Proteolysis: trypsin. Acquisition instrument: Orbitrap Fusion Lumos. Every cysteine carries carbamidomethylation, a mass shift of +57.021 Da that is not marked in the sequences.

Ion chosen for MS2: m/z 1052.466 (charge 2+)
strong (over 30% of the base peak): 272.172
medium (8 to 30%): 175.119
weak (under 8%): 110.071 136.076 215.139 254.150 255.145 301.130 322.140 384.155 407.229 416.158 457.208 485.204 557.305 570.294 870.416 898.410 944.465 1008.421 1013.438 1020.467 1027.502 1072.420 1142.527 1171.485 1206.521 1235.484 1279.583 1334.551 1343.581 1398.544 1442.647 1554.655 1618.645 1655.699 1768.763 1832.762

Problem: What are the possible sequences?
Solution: {"ITGYYYHDM(ox)NCLAVDPR": 0.99}

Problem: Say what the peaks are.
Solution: 110.071 = immonium H | 136.076 = immonium Y | 175.119 = y1 | 215.139 = b2 | 254.150 = b3-H2O | 255.145 = y2-NH3 | 272.172 = y2 | 301.130 = int YH | 322.140 = int TGY | 384.155 = int GYY | 416.158 = int YHD | 485.204 = int TGYY | 557.305 = y5 | 870.416 = a7 | 898.410 = b7 | 944.465 = y8 | 1013.438 = b8 | 1020.467 = precursor-CH4SO(2+) | 1027.502 = y9-CH4SO | 1142.527 = y10-CH4SO | 1206.521 = y10 | 1279.583 = y11-CH4SO | 1343.581 = y11 | 1442.647 = y12-CH4SO | 1768.763 = b15-CH4SO | 1832.762 = b15